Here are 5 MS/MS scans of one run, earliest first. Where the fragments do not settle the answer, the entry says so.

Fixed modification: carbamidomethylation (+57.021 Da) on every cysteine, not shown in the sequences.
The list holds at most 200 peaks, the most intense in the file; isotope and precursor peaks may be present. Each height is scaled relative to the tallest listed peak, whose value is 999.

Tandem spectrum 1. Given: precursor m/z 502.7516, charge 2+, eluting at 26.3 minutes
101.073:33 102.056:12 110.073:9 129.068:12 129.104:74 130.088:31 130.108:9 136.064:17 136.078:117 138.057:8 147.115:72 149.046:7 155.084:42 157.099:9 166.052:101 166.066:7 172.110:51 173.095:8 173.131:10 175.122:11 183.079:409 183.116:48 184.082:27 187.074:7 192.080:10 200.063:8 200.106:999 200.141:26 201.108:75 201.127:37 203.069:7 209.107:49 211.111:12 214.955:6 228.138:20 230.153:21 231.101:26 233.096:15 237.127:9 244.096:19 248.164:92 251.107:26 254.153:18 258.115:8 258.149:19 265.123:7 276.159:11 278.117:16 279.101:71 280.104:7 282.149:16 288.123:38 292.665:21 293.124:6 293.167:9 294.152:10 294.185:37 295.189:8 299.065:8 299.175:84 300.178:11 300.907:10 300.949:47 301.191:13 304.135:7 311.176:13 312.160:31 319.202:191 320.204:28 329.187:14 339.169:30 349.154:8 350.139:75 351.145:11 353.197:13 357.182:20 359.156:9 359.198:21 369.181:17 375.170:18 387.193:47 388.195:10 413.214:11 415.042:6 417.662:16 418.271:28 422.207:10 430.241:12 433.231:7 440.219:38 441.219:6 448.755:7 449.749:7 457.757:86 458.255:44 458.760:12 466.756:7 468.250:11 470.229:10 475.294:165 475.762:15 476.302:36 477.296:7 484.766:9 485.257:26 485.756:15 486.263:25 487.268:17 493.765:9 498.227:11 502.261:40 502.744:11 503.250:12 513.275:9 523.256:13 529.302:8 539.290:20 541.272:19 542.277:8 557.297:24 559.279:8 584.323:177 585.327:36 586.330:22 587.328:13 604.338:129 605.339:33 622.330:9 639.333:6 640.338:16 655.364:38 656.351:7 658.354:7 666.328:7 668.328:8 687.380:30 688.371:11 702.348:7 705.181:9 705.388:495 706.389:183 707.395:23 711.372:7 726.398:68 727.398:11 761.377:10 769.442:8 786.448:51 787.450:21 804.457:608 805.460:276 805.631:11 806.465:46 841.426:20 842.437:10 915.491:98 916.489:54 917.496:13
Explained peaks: 136.078 [imm(Y)] | 175.122 [y1] | 251.107 [a2] | 279.101 [b2] | 280.104 [b2 isotope] | 292.665 [y6++] | 293.167 [y6++ isotope] | 350.139 [b3] | 351.145 [b3 isotope] | 584.323 [y6] | 585.327 [y6 isotope] | 586.330 [y6 2nd isotope] | 587.328 [y6 3rd isotope] | 655.364 [y7] | 726.398 [y8] | 727.398 [y8 isotope] | 841.426 [y9]
Candidate: YN(+0.98)AAPGTGPR (prob. 85%)
PTMs: deamidation on N2 | Monoisotopic mass: 1003.4723 Da | Matched intensity: 10% | Bonds covered: 5 of 9 | Taxon: Carnobacterium maltaromaticum | Measured neutral mass: 1003.489 Da | Residues the ladder does not order: P5-P9

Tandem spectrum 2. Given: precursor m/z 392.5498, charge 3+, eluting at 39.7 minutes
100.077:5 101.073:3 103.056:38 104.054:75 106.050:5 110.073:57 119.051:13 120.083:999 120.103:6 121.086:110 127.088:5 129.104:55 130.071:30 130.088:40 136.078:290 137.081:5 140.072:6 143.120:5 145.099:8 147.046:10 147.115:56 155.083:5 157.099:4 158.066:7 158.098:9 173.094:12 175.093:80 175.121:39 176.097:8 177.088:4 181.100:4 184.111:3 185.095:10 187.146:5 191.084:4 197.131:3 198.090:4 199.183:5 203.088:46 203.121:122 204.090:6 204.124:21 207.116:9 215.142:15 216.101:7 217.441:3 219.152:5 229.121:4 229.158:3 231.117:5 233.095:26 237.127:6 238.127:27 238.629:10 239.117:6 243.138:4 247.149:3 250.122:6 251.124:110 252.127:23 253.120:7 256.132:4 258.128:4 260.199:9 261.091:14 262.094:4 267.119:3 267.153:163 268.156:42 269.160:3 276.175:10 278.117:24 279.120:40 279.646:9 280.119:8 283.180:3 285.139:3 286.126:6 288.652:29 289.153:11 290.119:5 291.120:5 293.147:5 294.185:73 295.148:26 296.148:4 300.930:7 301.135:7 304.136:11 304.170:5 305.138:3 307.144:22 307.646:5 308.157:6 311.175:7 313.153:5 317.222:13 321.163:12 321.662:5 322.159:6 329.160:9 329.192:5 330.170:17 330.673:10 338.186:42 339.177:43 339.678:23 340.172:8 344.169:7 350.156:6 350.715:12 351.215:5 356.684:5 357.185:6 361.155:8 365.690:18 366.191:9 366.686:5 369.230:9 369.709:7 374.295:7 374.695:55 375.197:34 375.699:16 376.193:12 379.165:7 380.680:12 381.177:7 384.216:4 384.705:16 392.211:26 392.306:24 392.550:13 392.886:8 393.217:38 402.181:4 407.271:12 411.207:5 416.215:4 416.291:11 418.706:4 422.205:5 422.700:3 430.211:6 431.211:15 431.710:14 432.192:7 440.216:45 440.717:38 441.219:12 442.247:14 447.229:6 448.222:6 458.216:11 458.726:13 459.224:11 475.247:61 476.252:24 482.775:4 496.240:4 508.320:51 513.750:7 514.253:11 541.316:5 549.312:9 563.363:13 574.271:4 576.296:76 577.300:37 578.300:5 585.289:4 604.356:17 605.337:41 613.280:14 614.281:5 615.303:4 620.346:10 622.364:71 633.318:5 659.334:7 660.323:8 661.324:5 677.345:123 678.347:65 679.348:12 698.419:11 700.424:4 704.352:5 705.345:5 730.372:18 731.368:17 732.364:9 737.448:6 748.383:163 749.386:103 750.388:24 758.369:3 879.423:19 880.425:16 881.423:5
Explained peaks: 101.073 [a1] | 110.073 [imm(H)] | 120.083 [imm(F)] | 121.086 [imm(F) isotope] | 129.104 [y1-H2O] | 130.088 [y1-NH3] | 136.078 [imm(Y)] | 137.081 [imm(Y) isotope] | 147.115 [y1] | 157.099 [internal VG] | 184.111 [a2] | 185.095 [internal T(-18.01)T] | 219.152 [internal FV-CO] | 247.149 [internal FV] | 260.199 [y2] | 285.139 [internal HF] | 301.135 [internal YH] | 304.170 [internal FVG] | 307.144 [b5++] | 307.646 [b5++ isotope] | 313.153 [b3] | 317.222 [y3] | 350.715 [y6++] | 351.215 [y6++ isotope] | 380.680 [b6++] | 381.177 [b6++ isotope] | 392.550 [precursor+++] | 392.886 [precursor+++ isotope] | 402.181 [internal TYH] | 416.291 [y4] | 430.211 [b7++] | 458.726 [b8++] | 459.224 [b8++ isotope] | 482.775 [y8++] | 563.363 [y5] | 585.289 [a5] | 613.280 [b5] | 614.281 [b5 isotope] | 700.424 [y6]
Candidate: QT(-18.01)TYHFVGIK (prob. 35%); QTT(-18.01)YHFVGIK (prob. 35%)
Measured neutral mass: 1174.628 Da

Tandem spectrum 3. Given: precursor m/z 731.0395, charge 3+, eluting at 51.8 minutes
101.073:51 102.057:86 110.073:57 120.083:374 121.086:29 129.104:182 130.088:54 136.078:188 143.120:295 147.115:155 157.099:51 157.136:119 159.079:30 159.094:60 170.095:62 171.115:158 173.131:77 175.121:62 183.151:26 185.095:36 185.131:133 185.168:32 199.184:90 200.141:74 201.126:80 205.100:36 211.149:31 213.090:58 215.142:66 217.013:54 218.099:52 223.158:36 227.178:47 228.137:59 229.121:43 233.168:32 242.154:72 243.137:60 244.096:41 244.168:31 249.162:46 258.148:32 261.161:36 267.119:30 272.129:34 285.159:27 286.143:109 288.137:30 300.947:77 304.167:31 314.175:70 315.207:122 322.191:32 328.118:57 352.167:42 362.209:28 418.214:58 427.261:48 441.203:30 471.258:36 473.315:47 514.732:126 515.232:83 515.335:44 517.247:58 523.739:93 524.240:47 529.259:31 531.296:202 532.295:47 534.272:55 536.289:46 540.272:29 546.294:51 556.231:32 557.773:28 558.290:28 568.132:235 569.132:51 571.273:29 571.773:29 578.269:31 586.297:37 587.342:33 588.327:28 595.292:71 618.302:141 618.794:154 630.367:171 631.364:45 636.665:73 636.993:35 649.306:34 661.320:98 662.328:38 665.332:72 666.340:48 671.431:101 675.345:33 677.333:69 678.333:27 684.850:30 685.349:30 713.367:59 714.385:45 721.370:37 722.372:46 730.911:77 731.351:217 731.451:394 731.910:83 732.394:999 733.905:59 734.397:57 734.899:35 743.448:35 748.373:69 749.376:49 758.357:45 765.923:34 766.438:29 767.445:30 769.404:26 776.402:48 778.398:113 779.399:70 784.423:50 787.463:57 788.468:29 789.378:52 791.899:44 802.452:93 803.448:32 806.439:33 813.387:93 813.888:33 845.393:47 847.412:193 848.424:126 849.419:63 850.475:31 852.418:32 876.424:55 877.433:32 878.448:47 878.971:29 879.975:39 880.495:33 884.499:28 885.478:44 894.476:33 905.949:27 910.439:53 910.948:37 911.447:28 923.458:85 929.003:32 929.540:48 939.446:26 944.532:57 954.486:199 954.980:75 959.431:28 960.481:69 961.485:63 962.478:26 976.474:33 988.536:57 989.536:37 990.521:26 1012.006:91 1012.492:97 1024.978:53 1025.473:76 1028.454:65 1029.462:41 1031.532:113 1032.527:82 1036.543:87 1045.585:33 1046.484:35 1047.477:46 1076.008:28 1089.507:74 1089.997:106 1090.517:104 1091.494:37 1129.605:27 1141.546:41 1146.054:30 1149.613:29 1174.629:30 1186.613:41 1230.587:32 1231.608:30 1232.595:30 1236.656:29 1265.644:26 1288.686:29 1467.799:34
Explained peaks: 101.073 [imm(Q)] | 102.057 [imm(E)] | 110.073 [imm(H)] | 129.104 [y1-H2O] | 130.088 [y1-NH3] | 136.078 [imm(Y)] | 147.115 [y1] | 159.094 [imm(W)] | 223.158 [a2] | 258.148 [y2-H2O] | 514.732 [b10-H2O++] | 515.232 [b10-H2O++ isotope] | 523.739 [b10++] | 524.240 [b10++ isotope] | 529.259 [y5-NH3] | 546.294 [y5] | 571.273 [b11-H2O++] | 571.773 [b11-NH3++] | 595.292 [b6] | 618.302 [y17+++] | 661.320 [y6] | 662.328 [y6 isotope] | 758.357 [b7] | 845.393 [b8] | 847.412 [y7] | 959.431 [b9] | 960.481 [y8] | 961.485 [y8 isotope] | 1028.454 [b10-H2O] | 1029.462 [b10-H2O isotope] | 1031.532 [y9] | 1032.527 [y9 isotope] | 1046.484 [b10] | 1141.546 [b11-H2O] | 1230.587 [b12]
Candidate: HISAADYSNSLALWDQAAEK isolated at M+1 (prob. 90%)
PTMs: none | Monoisotopic mass: 2189.0389 Da | Matched intensity: 19% | Bonds covered: 12 of 19 | Taxon: Carnobacterium maltaromaticum | Measured neutral mass: 2190.097 Da (M+1 peak) | Residues the ladder does not order: H1-S3, A4-D6, Q16-E19

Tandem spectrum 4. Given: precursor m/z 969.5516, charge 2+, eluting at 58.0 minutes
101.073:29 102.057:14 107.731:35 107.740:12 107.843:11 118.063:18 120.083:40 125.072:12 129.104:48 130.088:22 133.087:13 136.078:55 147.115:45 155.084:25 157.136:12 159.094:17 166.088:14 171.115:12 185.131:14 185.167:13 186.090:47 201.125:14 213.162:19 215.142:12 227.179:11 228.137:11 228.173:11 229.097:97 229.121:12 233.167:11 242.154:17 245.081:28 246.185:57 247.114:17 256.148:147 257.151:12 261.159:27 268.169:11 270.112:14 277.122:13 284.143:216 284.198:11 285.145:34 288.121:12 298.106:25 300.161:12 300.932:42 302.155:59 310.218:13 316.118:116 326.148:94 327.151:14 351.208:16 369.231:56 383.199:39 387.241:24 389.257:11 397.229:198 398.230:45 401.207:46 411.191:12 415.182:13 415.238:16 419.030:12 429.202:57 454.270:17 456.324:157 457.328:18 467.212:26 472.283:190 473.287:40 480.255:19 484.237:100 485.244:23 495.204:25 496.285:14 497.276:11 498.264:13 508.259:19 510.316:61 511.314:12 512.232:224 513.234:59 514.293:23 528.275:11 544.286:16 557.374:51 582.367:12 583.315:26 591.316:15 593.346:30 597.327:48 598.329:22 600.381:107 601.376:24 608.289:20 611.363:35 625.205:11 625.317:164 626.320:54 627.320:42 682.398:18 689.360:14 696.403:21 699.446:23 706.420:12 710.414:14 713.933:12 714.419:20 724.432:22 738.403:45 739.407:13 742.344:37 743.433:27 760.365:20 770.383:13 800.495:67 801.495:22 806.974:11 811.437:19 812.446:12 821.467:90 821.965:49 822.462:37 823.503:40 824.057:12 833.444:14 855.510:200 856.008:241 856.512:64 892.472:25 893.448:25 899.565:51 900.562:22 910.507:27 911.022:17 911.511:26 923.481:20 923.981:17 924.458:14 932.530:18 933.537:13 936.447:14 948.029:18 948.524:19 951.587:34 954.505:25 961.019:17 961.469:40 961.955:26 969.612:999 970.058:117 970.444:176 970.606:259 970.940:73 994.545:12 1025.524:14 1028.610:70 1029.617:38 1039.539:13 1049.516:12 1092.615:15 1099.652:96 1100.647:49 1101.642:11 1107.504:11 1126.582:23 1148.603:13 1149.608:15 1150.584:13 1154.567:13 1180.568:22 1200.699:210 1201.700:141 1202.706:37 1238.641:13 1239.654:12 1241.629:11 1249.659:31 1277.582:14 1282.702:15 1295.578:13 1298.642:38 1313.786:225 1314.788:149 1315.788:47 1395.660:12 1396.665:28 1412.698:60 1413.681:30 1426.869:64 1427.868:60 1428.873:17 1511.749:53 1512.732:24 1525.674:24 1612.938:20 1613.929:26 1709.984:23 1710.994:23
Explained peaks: 101.073 [imm(Q)] | 102.057 [imm(E)] | 129.104 [y1-H2O] | 130.088 [y1-NH3] | 147.115 [y1] | 159.094 [imm(W)] | 201.125 [internal VT] | 215.142 [internal IT] | 227.179 [internal II] | 228.173 [y2-H2O] | 229.097 [b2] | 229.121 [internal EV] | 246.185 [y2] | 256.148 [internal PW-CO] | 257.151 [internal PW-CO isotope] | 284.143 [internal PW] | 285.145 [internal PW isotope] | 300.161 [internal AEV] | 326.148 [b3] | 327.151 [b3 isotope] | 397.229 [internal PWI] | 398.230 [internal PWI isotope] | 401.207 [internal TAEV] | 454.270 [y4-H2O] | 472.283 [y4] | 473.287 [y4 isotope] | 484.237 [a4] | 485.244 [a4 isotope] | 495.204 [b4-NH3] | 510.316 [internal PWII] | 512.232 [b4] | 513.234 [b4 isotope] | 582.367 [y5-H2O] | 600.381 [y5] | 608.289 [b5-NH3] | 611.363 [internal PWIIT] | 625.317 [b5] | 626.320 [b5 isotope] | 627.320 [b5 2nd isotope] | 682.398 [internal PWIITA] | 699.446 [y6] | 713.933 [y13++] | 738.403 [b6] | 739.407 [b6 isotope] | 800.495 [y7] | 801.495 [y7 isotope] | 806.974 [y14++] | 855.510 [y15++] | 856.008 [y15++ isotope] | 856.512 [y15++ 2nd isotope] | 892.472 [b8-H2O] | 899.565 [y8] | 900.562 [y8 isotope] | 911.022 [y16-NH3++] | 1028.610 [y9] | 1029.617 [y9 isotope] | 1039.539 [b9] | 1099.652 [y10] | 1100.647 [y10 isotope] | 1101.642 [y10 2nd isotope] | 1200.699 [y11] | 1201.700 [y11 isotope] | 1202.706 [y11 2nd isotope] | 1313.786 [y12] | 1314.788 [y12 isotope] | 1315.788 [y12 2nd isotope] | 1426.869 [y13] | 1427.868 [y13 isotope] | 1428.873 [y13 2nd isotope] | 1612.938 [y14] | 1613.929 [y14 isotope] | 1709.984 [y15] | 1710.994 [y15 isotope]
Candidate: (+43.01)-GQPWIITAEVTVKPEVK (prob. 90%)
PTMs: carbamylation on the N-terminus | Monoisotopic mass: 1937.0622 Da | Matched intensity: 50% | Bonds covered: 14 of 16 | Taxon: Carnobacterium maltaromaticum | Measured neutral mass: 1937.089 Da | Residues the ladder does not order: G1-Q2, P14-E15

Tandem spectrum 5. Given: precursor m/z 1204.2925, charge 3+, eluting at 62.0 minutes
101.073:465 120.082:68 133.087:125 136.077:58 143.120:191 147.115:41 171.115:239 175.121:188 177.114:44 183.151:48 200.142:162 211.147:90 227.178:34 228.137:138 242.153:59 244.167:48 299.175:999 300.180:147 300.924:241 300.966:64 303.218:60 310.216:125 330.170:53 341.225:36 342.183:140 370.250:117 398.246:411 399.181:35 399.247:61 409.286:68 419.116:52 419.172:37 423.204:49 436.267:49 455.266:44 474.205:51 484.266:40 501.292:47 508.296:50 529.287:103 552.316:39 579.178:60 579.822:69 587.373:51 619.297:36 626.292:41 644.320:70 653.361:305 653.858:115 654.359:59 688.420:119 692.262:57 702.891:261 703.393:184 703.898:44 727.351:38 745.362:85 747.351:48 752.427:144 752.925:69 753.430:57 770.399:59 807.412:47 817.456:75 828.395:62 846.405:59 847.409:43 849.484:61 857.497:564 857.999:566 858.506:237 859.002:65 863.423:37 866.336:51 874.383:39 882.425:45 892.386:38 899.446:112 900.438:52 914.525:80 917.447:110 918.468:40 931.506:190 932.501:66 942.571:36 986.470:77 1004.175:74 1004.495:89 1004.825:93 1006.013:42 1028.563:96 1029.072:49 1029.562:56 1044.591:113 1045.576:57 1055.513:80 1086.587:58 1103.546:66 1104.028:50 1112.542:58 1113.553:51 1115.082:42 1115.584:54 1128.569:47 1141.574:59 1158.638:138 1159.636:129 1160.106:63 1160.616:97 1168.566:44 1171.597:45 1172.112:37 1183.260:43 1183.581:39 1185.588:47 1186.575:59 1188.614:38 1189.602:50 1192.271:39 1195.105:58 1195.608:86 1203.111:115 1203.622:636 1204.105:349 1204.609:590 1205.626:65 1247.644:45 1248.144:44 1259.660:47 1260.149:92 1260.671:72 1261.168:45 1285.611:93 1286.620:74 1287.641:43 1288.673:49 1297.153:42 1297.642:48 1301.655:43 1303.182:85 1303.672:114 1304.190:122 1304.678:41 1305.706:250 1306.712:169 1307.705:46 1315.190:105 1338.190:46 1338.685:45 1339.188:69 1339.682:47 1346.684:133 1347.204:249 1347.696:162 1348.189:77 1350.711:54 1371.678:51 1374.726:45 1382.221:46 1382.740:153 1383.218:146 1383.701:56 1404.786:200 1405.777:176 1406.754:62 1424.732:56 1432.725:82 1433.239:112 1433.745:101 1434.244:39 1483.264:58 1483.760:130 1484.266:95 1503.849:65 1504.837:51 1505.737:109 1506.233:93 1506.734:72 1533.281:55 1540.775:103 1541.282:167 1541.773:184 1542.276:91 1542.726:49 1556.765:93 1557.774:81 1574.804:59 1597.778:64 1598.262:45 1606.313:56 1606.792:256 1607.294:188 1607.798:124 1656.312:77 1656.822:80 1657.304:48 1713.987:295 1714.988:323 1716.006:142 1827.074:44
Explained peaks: 101.073 [imm(Q)] | 120.082 [imm(F)] | 143.120 [a2] | 171.115 [b2] | 175.121 [y1] | 183.151 [internal IP-CO] | 200.142 [y3-NH3++] | 211.147 [internal IP] | 228.137 [internal QV] | 242.153 [internal LQ] | 299.175 [b3] | 300.180 [b3 isotope] | 303.218 [y2] | 310.216 [internal PLV] | 341.225 [internal LQV] | 342.183 [internal NLN] | 370.250 [a4] | 398.246 [b4] | 399.247 [b4 isotope] | 409.286 [internal PLVV] | 474.205 [internal QVMD] | 501.292 [a5] | 529.287 [b5] | 579.822 [y10++] | 587.373 [y5] | 644.320 [b6] | 653.361 [y11++] | 653.858 [y11++ isotope] | 654.359 [y11++ 2nd isotope] | 688.420 [y6] | 702.891 [y12++] | 703.393 [y12++ isotope] | 703.898 [y12++ 2nd isotope] | 727.351 [b7-H2O] | 745.362 [b7] | 752.427 [y13++] | 752.925 [y13++ isotope] | 753.430 [y13++ 2nd isotope] | 817.456 [y7] | 828.395 [b8-H2O] | 846.405 [b8] | 847.409 [b8 isotope] | 857.497 [y15++] | 857.999 [y15++ isotope] | 858.506 [y15++ 2nd isotope] | 859.002 [y15++ 3rd isotope] | 899.446 [b9-H2O] | 917.447 [b9] | 931.506 [y8] | 932.501 [y8 isotope] | 986.470 [b10-H2O] | 1004.495 [b10] | 1028.563 [y18++] | 1029.072 [y18++ isotope] | 1044.591 [y9] | 1158.638 [y10] | 1159.636 [y10 isotope] | 1203.622 [precursor+++] | 1259.660 [y22++] | 1288.673 [y11-NH3] | 1303.182 [y23++] | 1305.706 [y11] | 1306.712 [y11 isotope] | 1307.705 [y11 2nd isotope] | 1338.190 [y24-NH3++] | 1338.685 [y24-NH3++ isotope] | 1339.188 [y24-NH3++ 2nd isotope] | 1339.682 [y24-NH3++ 3rd isotope] | 1346.684 [y24++] | 1382.221 [y25++] | 1404.786 [y12] | 1483.264 [y27++] | 1483.760 [y27++ isotope] | 1484.266 [y27++ 2nd isotope] | 1503.849 [y13] | 1540.775 [y28++] | 1541.282 [y28++ isotope] | 1541.773 [y28++ 2nd isotope] | 1542.276 [y28++ 3rd isotope] | 1597.778 [y29-NH3++] | 1606.313 [y29++] | 1713.987 [y15] | 1714.988 [y15 isotope] | 1716.006 [y15 2nd isotope] | 1827.074 [y16]
Candidate: GLQVMDTTASSLSM(+15.99)DNDIPLVVFNLNETGNIKR isolated at M+2 (prob. 85%); GLQVMDTTASSLSM(+15.99)DN(+0.98)DIPLVVFNLNETGNIKR isolated at M+1 (prob. 10%)
PTMs: oxidation on M14 | Monoisotopic mass: 3607.7862 Da | Matched intensity: 58% | Bonds covered: 24 of 32 | Taxon: Carnobacterium maltaromaticum | Measured neutral mass: 3609.856 Da (M+2 peak) | Residues the ladder does not order: G1-L2, L12-D15, N16-D17, P19-L20, G29-I31

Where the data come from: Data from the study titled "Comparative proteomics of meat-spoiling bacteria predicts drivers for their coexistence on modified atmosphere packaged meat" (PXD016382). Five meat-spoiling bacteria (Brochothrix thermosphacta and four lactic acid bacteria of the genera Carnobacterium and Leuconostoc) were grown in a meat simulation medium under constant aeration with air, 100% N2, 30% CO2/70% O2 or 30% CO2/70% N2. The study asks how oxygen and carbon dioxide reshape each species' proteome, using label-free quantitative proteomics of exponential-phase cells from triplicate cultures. The peptides result from digestion with trypsin. The measurements used Q Exactive HF-X as the mass spectrometer and HCD for fragmentation.